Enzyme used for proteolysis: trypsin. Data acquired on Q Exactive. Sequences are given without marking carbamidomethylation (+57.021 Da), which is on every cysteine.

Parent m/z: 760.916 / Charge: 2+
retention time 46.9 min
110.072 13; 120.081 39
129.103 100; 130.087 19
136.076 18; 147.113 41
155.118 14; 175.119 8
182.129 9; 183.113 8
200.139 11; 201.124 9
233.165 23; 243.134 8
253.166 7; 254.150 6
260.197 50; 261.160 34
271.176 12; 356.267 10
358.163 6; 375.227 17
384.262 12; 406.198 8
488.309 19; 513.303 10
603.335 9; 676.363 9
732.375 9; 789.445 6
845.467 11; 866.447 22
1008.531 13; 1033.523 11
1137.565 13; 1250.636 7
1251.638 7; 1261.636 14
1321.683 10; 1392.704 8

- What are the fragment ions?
  - 147.113: y_1
- 260.197: y_2
- 375.227: y_3
- 488.309: y_4
- 603.335: y_5
- 732.375: y_6
- 845.467: y_7
- 1008.531: y_8
- 1137.565: y_9
- 1250.636: y_10
- 1321.683: y_11
- 1392.704: y_12
- 200.139: b_2
- 271.176: b_3
- 384.262: b_4
- 513.303: b_5
- 676.363: b_6
- 789.445: b_7
- 1033.523: b_9
- 1261.636: b_11
- 129.103: y_1-H2O
- 130.087: y_1-NH3
- 182.129: b_2-H2O
- 183.113: b_2-NH3
- 253.166: b_3-H2O
- 254.150: b_3-NH3
- 356.267: a_4
- 243.134: internal LE
- 358.163: internal LED
- 406.198: internal LEY
- 136.076: Y immonium
- 1251.638: y_10 isotope

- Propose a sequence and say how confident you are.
  * KAALEYLEDIDLK (prob. 99%)

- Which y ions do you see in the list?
  y1, y2, y3, y4, y5, y6, y7, y8, y9, y10, y11 and y12.

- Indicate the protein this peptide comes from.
  Peroxiredoxin-like 2A (Prxl2a, Q9CYH2), residues 32 to 44.

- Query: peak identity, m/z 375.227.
  m/z: 375.227 | Ion: y_3 | Description: the last 3 residues (DLK), charge 1+

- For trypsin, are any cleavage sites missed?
  1 skipped, after K1.